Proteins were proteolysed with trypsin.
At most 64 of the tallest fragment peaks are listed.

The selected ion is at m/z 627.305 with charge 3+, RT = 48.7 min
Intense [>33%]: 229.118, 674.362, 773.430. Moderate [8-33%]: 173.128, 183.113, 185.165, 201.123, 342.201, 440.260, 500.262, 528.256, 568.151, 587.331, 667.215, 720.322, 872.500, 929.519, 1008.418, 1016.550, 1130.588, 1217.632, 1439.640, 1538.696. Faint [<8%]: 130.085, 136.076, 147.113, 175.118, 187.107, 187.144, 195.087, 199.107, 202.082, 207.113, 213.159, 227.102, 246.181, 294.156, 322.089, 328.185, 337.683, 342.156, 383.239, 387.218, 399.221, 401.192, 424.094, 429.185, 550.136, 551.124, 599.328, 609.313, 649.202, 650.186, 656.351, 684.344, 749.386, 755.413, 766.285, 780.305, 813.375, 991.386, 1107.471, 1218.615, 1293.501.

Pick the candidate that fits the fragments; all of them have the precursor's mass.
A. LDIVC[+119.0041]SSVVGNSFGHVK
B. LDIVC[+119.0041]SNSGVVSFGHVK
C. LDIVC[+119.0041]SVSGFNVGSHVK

B.

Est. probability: 0.90
Matched peaks: y(1) at 147.113; y(2) at 246.181; y(3) at 383.239; y(4) at 440.260; y(5) at 587.331; y(6) at 674.362; y(6)++ at 337.683; y(7) at 773.430; y(7)++ at 387.218; y(8) at 872.500; y(9) at 929.519; y(10) at 1016.550; y(11) at 1130.588; y(12) at 1217.632; y(12)++ at 609.313; y(13) at 1439.640; y(13)++ at 720.322; y(14) at 1538.696; b(2) at 229.118; b(3) at 342.201; b(9) at 1008.418; b(10) at 1107.471; y(1)-NH3 at 130.085; y(6)-H2O at 656.351; y(7)-H2O at 755.413; y(10)-NH3++ at 500.262; b(9)-NH3 at 991.386; a(2) at 201.123; int IV-CO at 185.165; int VS at 187.107; int GH at 195.087; int SN at 202.082; int IV at 213.159; int GHV at 294.156; int VC[+119.0041] at 322.089; int DIV at 328.185; int FGH at 342.156; int C[+119.0041]SN at 424.094; int SFGH at 429.185